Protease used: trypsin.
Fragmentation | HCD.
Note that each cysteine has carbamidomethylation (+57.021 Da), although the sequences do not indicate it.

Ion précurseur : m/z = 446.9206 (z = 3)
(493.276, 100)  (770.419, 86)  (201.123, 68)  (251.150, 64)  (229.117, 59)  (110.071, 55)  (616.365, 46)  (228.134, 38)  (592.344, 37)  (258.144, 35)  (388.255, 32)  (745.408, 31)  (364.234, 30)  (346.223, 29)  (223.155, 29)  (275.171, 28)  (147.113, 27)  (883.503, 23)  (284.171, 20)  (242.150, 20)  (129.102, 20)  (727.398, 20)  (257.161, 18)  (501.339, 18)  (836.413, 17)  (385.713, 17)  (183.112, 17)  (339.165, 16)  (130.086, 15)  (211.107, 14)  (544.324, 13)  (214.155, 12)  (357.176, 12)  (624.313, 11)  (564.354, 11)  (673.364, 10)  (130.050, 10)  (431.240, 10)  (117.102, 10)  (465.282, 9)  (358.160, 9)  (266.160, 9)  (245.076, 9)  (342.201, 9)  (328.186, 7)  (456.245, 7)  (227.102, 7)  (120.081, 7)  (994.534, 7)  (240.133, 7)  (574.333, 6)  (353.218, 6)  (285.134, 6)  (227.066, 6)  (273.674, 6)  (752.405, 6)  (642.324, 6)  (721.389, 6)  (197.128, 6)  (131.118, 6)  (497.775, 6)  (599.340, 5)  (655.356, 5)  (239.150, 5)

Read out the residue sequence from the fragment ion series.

A neutral mass of 1337.740 Da follows from the precursor at m/z 446.9206 with charge 3+.

From a start of water plus a proton (19.018), the y ions read from the C-terminal end:
y1 147.113: +128.095 = K
y2 284.171: +137.058 = H
y3 431.240: +147.069 = F
y4 544.324: +113.084 = L/I
y5 673.364: +129.040 = E
y6 770.419: +97.055 = P
y7 883.503: +113.084 = L/I
Step from the final y ion to the whole peptide (MH+): 455.24 = an unassigned stretch

The b ladder begins at 1.007 (a proton) and is read from the N-terminus:
b2 229.117: +228.110 = a gap that fits D + L/I, or E + V, or M + P (order open)
b3 328.186: +99.069 = V
b4 456.245: +128.059 = Q

Combined: <gap 228.110>VQLPELFHK. These steps give only the mass of each gap. Any L could be I.

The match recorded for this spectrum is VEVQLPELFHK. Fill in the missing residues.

- VE: calculated 228.111, observed 228.110
Calculated mass 1337.734 Da; observed 1337.740 Da.

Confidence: 0.90
Marked peaks: immonium H (110.071); immonium F (120.081); y1-H2O+ (129.102); y1-NH3+ (130.086); y1+ (147.113); a2+ (201.123); b2-H2O+ (211.107); b2+ (229.117); y2-H2O+ (266.160); y2+ (284.171); b3+ (328.186); internal EVQ-H2O (339.165); internal EVQ (357.176); y6++ (385.713); y3+ (431.240); b4+ (456.245); y8-NH3++ (497.775); y4+ (544.324); internal PELFH (624.313); y5-H2O+ (655.356); y5+ (673.364); y6-H2O+ (752.405); y6+ (770.419); y7+ (883.503); y8-NH3+ (994.534)